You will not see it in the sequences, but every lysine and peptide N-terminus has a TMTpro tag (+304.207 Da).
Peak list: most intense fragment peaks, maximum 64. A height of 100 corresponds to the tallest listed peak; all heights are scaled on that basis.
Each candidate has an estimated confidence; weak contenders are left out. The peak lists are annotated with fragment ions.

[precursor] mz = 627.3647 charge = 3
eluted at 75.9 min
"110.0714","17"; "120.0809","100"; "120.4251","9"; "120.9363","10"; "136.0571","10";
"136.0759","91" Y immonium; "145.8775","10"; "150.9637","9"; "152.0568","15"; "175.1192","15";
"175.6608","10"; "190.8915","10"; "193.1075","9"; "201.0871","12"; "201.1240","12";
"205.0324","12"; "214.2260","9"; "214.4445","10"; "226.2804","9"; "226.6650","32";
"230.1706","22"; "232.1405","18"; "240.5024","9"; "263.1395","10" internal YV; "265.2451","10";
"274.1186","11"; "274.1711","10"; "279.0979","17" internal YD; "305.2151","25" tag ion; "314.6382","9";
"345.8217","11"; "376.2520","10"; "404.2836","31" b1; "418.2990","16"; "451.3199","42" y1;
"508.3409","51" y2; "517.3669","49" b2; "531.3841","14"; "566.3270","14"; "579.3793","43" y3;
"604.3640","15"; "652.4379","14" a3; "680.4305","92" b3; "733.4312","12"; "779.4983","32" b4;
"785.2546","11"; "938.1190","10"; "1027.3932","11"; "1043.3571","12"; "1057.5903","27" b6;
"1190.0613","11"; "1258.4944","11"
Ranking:
1. VLYVYDMLAGK 99%
Mass error: -2.7 ppm; Intensity explained: 48%; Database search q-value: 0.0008; From protein: U3 small nucleolar RNA-associated protein 18 homolog (UTP18, Q9Y5J1); Residues: 319-329; Order not shown by the fragments: Y5-D6, M7-L8

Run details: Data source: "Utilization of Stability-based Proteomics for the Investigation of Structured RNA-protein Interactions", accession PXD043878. The sample was obtained from Homo sapiens. The proteins were cleaved with trypsin. Fragmentation was carried out by HCD, with Orbitrap Exploris 480 as the instrument.